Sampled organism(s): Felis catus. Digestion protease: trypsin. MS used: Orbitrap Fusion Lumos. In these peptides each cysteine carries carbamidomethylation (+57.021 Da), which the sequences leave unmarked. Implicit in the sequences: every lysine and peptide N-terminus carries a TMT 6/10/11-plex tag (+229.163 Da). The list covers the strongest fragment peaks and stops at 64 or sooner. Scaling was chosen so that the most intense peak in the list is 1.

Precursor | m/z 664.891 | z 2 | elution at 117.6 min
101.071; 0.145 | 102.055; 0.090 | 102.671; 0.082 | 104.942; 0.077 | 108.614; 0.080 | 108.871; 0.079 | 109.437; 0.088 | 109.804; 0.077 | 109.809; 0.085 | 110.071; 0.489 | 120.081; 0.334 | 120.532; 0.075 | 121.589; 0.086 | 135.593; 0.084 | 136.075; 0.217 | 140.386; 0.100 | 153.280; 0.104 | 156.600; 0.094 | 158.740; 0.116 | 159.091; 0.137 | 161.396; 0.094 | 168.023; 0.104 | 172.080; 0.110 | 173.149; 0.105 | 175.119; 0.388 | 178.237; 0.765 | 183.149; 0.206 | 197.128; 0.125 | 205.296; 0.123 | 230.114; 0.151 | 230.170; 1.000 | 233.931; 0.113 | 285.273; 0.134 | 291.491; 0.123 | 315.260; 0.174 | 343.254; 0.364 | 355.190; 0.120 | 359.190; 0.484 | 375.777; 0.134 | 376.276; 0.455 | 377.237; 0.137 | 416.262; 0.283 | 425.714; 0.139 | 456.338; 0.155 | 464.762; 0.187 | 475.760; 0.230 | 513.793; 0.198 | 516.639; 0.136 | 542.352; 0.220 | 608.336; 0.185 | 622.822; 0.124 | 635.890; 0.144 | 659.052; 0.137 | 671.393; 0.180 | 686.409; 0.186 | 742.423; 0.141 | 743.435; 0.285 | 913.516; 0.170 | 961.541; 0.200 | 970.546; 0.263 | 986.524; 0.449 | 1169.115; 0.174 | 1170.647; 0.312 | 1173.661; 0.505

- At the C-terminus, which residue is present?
  R, that is, arginine.

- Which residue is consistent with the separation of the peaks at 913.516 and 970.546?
  Between the peaks lies a gap of 57.030, matching glycine (G), for which the residue mass is 57.021.

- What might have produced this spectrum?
    LAQELEGLAR | 99%

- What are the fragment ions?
  230.170 whole tag, 986.524 y9, 175.119 y1, 343.254 b1, 416.262 y4, 970.546 b7, 542.352 b3, 671.393 b4, 315.260 a1, 913.516 b6, 101.071 immonium Q, 102.055 immonium E

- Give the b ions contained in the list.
  b1, b3, b4, b6 and b7.

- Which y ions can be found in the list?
  y1, y4 and y9.

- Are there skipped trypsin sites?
  Zero.